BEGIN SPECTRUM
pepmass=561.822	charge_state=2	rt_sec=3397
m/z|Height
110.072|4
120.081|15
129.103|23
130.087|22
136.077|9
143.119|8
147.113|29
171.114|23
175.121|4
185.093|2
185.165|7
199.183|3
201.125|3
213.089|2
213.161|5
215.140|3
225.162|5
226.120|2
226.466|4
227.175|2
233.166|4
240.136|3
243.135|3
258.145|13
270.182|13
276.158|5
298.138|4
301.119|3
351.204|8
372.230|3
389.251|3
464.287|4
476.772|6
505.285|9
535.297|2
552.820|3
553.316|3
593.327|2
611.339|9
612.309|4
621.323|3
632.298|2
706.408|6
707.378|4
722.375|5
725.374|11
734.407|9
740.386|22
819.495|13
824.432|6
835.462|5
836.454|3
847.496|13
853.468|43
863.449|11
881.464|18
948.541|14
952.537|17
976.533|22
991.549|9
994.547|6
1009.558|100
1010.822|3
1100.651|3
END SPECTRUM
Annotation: y1 at 147.113 | y2 at 276.158 | y6 at 740.386 | y7 at 853.468 | y8 at 952.537 | y8++ at 476.772 | y9 at 1009.558 | y9++ at 505.285 | b2 at 171.114 | b3 at 270.182 | b6 at 621.323 | b7 at 734.407 | b8 at 847.496 | b9 at 976.533 | y1-H2O at 129.103 | y1-NH3 at 130.087 | y2-H2O at 258.145 | y6-H2O at 722.375 | y7-H2O at 835.462 | y9-H2O at 991.549 | a2 at 143.119 | a6 at 593.327 | a8 at 819.495 | a9 at 948.541 | p-H2O++ at 552.820 | p-NH3++ at 553.316 | internal VI-CO at 185.165 | internal LL-CO at 199.183 | internal SL at 201.125 | internal VI at 213.161 | internal LE-CO at 215.140 | internal LL at 227.175 | internal LE at 243.135
Sequence: IGVIESLLEK, carrying a sodium ion in place of a proton (+21.982 Da) at an undetermined site (0.90)
Observed mass: 1121.629 Da

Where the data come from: Digestion enzyme: trypsin. The fragmentation method was HCD.